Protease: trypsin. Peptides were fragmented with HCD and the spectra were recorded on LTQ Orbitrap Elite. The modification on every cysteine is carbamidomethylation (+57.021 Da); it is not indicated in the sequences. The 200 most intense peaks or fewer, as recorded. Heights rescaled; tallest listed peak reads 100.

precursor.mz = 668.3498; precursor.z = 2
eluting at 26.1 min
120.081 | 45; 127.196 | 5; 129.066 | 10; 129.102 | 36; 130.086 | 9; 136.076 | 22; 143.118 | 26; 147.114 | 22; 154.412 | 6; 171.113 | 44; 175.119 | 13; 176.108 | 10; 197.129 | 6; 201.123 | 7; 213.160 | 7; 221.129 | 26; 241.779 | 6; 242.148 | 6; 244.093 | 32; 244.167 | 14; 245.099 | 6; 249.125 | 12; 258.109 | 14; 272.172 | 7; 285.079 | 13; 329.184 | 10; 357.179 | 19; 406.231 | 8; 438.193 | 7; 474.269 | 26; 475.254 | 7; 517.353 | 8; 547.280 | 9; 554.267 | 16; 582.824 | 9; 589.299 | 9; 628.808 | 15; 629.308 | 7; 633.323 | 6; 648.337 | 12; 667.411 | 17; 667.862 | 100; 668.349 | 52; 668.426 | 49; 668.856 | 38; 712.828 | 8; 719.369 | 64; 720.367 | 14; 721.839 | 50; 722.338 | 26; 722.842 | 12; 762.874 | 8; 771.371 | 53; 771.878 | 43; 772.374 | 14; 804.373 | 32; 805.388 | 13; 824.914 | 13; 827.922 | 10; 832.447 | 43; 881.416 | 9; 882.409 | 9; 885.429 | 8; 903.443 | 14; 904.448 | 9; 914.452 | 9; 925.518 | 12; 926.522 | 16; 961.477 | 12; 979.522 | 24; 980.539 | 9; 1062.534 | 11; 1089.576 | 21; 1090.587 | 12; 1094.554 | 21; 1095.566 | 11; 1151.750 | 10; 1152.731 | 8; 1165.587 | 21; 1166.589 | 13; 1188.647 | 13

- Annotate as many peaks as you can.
  120.081 is imm. F | 129.102 is y1-H2O | 130.086 is y1-NH3 | 143.118 is a2 | 147.114 is y1 | 171.113 is b2 | 201.123 is y2-NH3 | 242.148 is b3 | 258.109 is int AAD | 329.184 is a4 | 357.179 is b4 | 406.231 is y4 | 648.337 is y6 | 668.349 is parent(2+) | 668.856 is parent(2+) M+1 | 719.369 is y7 | 720.367 is y7 M+1 | 832.447 is y8 | 979.522 is y9 | 1094.554 is y10 | 1095.566 is y10 M+1 | 1165.587 is y11 | 1166.589 is y11 M+1

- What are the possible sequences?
  VAADFIANQTSAK
Posterior probability: 99%

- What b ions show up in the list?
  b2, b3 and b4.